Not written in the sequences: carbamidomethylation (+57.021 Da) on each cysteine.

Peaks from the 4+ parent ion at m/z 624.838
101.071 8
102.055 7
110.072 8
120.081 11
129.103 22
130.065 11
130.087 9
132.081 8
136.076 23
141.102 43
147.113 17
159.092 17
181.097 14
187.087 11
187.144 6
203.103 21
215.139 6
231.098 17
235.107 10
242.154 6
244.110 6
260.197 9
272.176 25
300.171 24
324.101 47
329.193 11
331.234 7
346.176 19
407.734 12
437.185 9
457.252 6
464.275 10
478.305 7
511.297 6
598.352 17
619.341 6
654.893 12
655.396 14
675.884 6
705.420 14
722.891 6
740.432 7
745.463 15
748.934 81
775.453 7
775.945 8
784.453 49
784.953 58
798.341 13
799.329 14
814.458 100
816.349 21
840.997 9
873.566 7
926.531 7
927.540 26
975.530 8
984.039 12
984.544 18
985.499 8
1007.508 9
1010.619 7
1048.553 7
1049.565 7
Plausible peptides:
1. IWTEDGNLASTLGQHKGPIFALK: 0.70
2. IWTEN(deam)GNLASTLGQHKGPIFALK: 0.20
More than one peptide fits the precursor and some of the fragments.
Peak identities, assuming the first: {"y1": 147.113, "y2": 260.197, "y3": 331.234, "y4": 478.305, "y7": 745.463, "y8": 873.566, "y9": 1010.619, "y11 2+": 598.352, "y12 2+": 654.893, "y13 2+": 705.420, "y14 2+": 748.934, "y15 2+": 784.453, "y16 2+": 840.997, "y18 2+": 926.531, "y19 2+": 984.039, "y20 2+": 1048.553, "b2": 300.171, "b7": 816.349, "y1-H2O": 129.103, "y1-NH3": 130.087, "y15-H2O 2+": 775.453, "y15-NH3 2+": 775.945, "y19-NH3 2+": 975.530, "b7-H2O": 798.341, "b7-NH3": 799.329, "a2": 272.176, "int. TL-CO": 187.144, "int. TE-CO": 203.103, "int. TL": 215.139, "int. TE": 231.098, "immonium Q": 101.071, "immonium E": 102.055, "immonium H": 110.072, "immonium F": 120.081, "immonium W": 159.092, "y12 2+ isotope": 655.396, "y15 2+ isotope": 784.953, "y19 2+ isotope": 984.544}

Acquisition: The analysed material came from Homo sapiens. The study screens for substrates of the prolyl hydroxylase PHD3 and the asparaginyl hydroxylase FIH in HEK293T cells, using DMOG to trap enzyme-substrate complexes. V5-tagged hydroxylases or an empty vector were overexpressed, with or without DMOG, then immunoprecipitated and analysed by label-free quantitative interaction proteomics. Sample details: strain: HEK293T; medium: DMEM with 10% fetal calf serum and 2 mM glutamine; method: Q Exactive, HCD, label-free. Protein cleavage by trypsin. Spectra were acquired by HCD fragmentation.